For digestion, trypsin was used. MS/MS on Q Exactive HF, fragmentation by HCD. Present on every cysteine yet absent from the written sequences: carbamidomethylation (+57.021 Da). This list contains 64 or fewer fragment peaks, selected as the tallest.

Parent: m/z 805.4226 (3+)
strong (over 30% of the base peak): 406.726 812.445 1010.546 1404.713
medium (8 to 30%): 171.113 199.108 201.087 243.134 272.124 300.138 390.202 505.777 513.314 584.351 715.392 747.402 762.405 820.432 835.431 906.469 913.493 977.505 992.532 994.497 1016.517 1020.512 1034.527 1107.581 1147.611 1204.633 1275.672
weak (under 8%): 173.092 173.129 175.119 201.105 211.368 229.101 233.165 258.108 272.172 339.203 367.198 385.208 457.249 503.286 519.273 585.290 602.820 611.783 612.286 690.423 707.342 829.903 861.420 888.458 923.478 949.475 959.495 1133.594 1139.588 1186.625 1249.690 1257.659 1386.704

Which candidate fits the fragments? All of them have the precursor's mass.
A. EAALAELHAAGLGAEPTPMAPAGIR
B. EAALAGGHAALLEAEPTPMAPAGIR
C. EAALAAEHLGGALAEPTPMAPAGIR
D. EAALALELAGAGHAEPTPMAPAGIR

EAALAELHAAGLGAEPTPMAPAGIR, listed as A.

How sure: high, 99%
Ions assigned: 171.113 [int(GL)], 173.092 [a(2)], 175.119 [y(1)], 199.108 [int(PT)], 201.087 [b(2)], 201.105 [int(PM-CO)], 229.101 [int(PM)], 243.134 [int(EL)], 258.108 [int(GAE)], 272.124 [b(3)], 300.138 [int(PMA)], 339.203 [int(PAGI)], 367.198 [b(4)-H2O], 385.208 [b(4)], 406.726 [y(8)(2+)], 457.249 [y(9)(2+)], 505.777 [y(10)(2+)], 513.314 [y(5)], 584.351 [y(6)], 585.290 [b(6)], 602.820 [b(13)(2+)], 715.392 [y(7)], 762.405 [y(24)(3+)], 812.445 [y(8)], 835.431 [b(8)], 888.458 [b(9)-H2O], 906.469 [b(9)], 913.493 [y(9)], 959.495 [b(10)-H2O], 977.505 [b(10)], 992.532 [y(10)-H2O], 1010.546 [y(10)], 1016.517 [b(11)-H2O], 1034.527 [b(11)], 1107.581 [y(23)(2+)], 1139.588 [y(11)], 1147.611 [b(12)], 1186.625 [b(13)-H2O], 1204.633 [b(13)], 1257.659 [b(14)-H2O], 1275.672 [b(14)], 1386.704 [b(15)-H2O], 1404.713 [b(15)]